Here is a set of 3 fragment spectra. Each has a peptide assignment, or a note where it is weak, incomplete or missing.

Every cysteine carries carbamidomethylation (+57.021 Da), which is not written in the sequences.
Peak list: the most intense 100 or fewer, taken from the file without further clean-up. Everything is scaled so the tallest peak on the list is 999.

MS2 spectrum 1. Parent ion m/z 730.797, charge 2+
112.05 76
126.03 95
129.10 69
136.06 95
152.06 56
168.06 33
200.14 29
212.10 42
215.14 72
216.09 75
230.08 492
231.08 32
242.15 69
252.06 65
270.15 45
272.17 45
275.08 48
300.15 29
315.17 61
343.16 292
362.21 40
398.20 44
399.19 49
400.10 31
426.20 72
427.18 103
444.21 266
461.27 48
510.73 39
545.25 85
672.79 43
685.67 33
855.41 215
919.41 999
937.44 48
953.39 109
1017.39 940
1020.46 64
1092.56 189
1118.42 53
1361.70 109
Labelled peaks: 212.10 [int PN], 215.14 [int LT], 230.08 [b2], 231.08 [b2 13C], 272.17 [y2], 315.17 [a3], 343.16 [b3], 426.20 [b4-18], 427.18 [b4-17], 444.21 [b4], 510.73 [y9-98^2], 545.25 [y5-98], 919.41 [y8-98], 953.39 [y8-64], 1017.39 [y8], 1020.46 [y9-98]
Candidate: DNLTPNYGS[+79.9663]M[+15.9949]PR [90%]
Modified residues: phosphorylation on S9 and oxidation on M10
Explained intensity: 69%
Precursor neutral mass: 1459.579 Da

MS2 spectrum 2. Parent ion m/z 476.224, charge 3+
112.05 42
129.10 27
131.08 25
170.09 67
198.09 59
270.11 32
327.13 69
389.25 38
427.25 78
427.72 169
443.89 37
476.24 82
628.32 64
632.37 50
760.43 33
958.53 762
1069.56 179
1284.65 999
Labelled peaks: 389.25 [y3], 632.37 [y5], 760.43 [y6], 958.53 [y8], 1069.56 [y9-18]
Candidate: TS[+79.9663]AEPTQDKLTR [70%]; or T[+79.9663]SAEPTQDKLTR [20%]
Precursor neutral mass: 1425.650 Da

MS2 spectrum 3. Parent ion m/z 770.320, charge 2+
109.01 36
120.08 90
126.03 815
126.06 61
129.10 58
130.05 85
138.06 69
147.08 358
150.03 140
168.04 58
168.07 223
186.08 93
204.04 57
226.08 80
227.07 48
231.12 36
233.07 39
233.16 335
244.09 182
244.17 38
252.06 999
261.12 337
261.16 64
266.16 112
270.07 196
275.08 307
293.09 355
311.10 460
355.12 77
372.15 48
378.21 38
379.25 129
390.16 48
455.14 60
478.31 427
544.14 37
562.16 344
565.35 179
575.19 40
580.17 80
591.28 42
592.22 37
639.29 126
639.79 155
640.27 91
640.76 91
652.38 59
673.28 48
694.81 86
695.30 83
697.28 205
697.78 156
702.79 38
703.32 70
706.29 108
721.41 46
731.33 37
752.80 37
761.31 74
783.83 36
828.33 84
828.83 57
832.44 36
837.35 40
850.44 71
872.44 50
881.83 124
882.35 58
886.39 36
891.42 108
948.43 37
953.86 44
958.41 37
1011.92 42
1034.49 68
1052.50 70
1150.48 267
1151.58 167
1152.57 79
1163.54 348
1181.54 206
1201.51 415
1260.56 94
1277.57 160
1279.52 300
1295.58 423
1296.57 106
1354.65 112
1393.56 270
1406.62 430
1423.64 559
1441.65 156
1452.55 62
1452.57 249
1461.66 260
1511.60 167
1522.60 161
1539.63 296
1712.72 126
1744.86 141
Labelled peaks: 130.05 [y1-17], 147.08 [y1], 244.09 [y2-17], 261.12 [y2], 266.16 [b2], 372.15 [y3-18], 379.25 [b3], 390.16 [y3], 478.31 [b4], 565.35 [b5], 575.19 [y5-17], 591.28 [b11-98^2], 592.22 [y5], 652.38 [b6], 697.28 [b12^2], 721.41 [b7-98], 761.31 [p-18^2], 850.44 [b8-98], 1052.50 [b10-98], 1150.48 [b10], 1181.54 [b11-98], 1279.52 [b11], 1295.58 [b12-98], 1393.56 [b12], 1539.63 [p]
Candidate: KHLVSSS[+79.9663]ESDENQ [85%]; or KHLVSS[+79.9663]SESDENQ [15%]
Modified residues: phosphorylation on S7
Explained intensity: 28%
Precursor neutral mass: 1538.625 Da

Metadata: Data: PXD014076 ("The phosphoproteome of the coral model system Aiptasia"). The sample material stems from Exaiptasia diaphana. Phosphoproteomics of the sea anemone Aiptasia comparing aposymbiotic (symbiont-free) and symbiotic anemones. The protease here was trypsin. Processing: isotope clusters collapsed and converted to charge 1; other peaks left as measured.